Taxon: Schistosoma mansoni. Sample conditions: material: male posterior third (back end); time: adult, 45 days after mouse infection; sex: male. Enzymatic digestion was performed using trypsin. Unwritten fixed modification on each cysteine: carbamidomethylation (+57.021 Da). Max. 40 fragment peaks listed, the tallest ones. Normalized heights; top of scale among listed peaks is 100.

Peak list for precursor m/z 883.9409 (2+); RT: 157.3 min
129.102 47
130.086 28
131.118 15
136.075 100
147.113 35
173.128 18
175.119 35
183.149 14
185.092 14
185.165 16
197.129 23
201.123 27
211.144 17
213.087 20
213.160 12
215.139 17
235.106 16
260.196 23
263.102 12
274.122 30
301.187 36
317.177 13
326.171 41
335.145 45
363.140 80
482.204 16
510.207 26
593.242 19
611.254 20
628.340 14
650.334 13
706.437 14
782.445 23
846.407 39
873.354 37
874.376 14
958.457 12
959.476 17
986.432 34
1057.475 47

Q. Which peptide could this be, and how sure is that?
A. (-17.03)-QNHFTFDIAYTSVLK
Reliability: near certain

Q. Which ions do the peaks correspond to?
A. 129.102 is y1-H2O, 130.086 is y1-NH3, 136.075 is immonium Y, 147.113 is y1, 185.165 is VL-CO internal, 213.160 is VL internal, 235.106 is AY internal, 260.196 is y2, 263.102 is FD internal, 335.145 is a3, 363.140 is b3, 510.207 is b4, 593.242 is b5-H2O, 611.254 is b5, 873.354 is b7, 986.432 is b8, 1057.475 is b9

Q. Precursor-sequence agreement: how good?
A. Theoretical m/z = 883.9410, thus error = -0.2 ppm.

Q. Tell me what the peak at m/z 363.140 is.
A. At m/z 363.140 the ion is b3, which denotes the first 3 residues (QNH), charge 1+.